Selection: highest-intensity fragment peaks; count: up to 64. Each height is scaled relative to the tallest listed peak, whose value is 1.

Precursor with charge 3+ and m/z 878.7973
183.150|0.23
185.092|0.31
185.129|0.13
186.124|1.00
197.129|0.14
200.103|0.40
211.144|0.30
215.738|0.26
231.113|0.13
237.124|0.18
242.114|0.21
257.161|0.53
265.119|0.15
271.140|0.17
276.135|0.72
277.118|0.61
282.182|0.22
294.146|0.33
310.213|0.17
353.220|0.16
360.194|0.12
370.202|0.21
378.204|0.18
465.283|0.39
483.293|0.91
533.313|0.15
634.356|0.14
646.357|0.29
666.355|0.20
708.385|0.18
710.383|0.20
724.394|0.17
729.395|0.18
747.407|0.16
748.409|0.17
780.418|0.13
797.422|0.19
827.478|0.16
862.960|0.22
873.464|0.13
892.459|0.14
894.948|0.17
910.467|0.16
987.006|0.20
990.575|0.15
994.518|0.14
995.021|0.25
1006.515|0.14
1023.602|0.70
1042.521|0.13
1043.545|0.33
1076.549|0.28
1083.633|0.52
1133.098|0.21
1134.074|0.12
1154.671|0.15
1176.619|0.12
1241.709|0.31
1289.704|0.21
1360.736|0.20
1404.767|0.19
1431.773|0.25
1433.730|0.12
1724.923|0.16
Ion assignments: y_2 +QF (294.15), y_15 (1724.92), y_15 2+ (862.96), y_17 2+ +TY (995.02), y_18 2+ +Y (1076.55), y_19 2+ +L (1133.10), b_2 +[Acetyl]-AA (185.09), b_3 +G (242.11), b_5 +KL (483.29), b_6 +Y (646.36), b_7 +T (747.41), b_8 +Y (910.47), b_17 2+ (987.01), b_18 2+ +L (1043.55), y_2-H2O (276.14), y_2-NH3 (277.12), b_5-H2O (465.28), b_7-H2O (729.40), b_8-H2O (892.46), internal-AGK (257.16), internal-AAQ (271.14), internal-LYT-H2O (360.19), internal-LYT (378.20)
Top candidate: [Acetyl]-AAGKLYTYPENFRAYKGLIAAQF
Certainty: good, 90%
Mods: acetylation on the N-terminus | Monoisotopic mass: 2633.3642 Da | Precursor error: +2.2 ppm | Protein: Elongation factor 1-gamma (HERILL_LOCUS8204, A0A7R8UQX2) | Location: 2-24 | Residues the ladder does not order: A1-A2, P9-G17, I19-A21, Q22-F23

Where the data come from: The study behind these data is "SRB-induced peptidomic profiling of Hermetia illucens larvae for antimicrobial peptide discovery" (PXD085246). Taxonomy: Hermetia illucens. Sample details: material: whole larvae; time: fifth-instar larvae, 24 h after challenge; treatment: untreated control; extract: 8 M urea lysate, ultrafiltration filtrate (peptides). Proteolytic digestion was not part of the sample preparation. Instrument: Q Exactive HF-X; fragmentation: HCD.